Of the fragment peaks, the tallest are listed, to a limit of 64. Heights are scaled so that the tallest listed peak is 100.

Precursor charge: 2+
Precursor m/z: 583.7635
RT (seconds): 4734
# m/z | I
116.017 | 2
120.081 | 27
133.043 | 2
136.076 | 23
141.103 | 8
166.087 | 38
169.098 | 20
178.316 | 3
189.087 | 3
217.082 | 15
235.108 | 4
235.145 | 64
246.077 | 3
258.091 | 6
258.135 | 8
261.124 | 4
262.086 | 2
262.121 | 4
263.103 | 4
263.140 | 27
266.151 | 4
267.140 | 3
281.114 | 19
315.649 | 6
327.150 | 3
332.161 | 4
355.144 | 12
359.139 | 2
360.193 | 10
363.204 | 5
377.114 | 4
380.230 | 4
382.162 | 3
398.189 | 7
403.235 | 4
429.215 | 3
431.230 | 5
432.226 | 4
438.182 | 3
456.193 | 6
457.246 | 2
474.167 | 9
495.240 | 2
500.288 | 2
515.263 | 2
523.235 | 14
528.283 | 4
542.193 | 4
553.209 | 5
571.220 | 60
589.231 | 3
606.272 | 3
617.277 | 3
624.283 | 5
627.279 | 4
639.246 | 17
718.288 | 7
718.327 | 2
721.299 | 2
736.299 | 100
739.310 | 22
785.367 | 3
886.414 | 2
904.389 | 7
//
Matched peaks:
mz,ion
166.09,y1
281.11,y2
382.16,y3
542.19,y4
639.25,y5
736.30,y6
904.39,y8
263.14,b2
360.19,b3
431.23,b4
528.28,b5
785.37,b7
886.41,b8
263.10,y2-H2O
718.29,y6-H2O
235.15,a2
403.24,a4
500.29,a5
141.10,int PA-CO
169.10,int PA
189.09,int TD-CO
217.08,int TD
258.09,int PC[Carbamidomethyl]
262.09,int C[Carbamidomethyl]T
266.15,int PAP
355.14,int PPC[Carbamidomethyl]
359.14,int PC[Carbamidomethyl]T
363.20,int PAPP
377.11,int C[Carbamidomethyl]TD
456.19,int PPC[Carbamidomethyl]T
474.17,int PC[Carbamidomethyl]TD
523.24,int PAPPC[Carbamidomethyl]
571.22,int PPC[Carbamidomethyl]TD
624.28,int PAPPC[Carbamidomethyl]T
120.08,imm F
133.04,imm C(cam)
136.08,imm Y
Best hit: YVPAPPC[Carbamidomethyl]TDF
Est. probability: 0.99
Mods: carbamidomethylation on C7; Theoretical neutral mass: 1165.5114 Da; Mass error: +0.9 ppm; Explained intensity: 82%; Bond coverage: 8 of 9; Source protein: N-acetylmuramoyl-L-alanine amidase (PGLYRP2, Q96PD5); Termini: one end was not made by the enzyme; Order not fixed by the main ion series: Y1-V2

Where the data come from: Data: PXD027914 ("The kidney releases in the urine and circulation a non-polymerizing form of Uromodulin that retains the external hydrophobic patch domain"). Material from Homo sapiens was analysed. Conditions of this sample: method: Orbitrap Fusion Lumos, chymotrypsin digest, EThcD. Proteins were digested with chymotrypsin. The fragments were produced by HCD.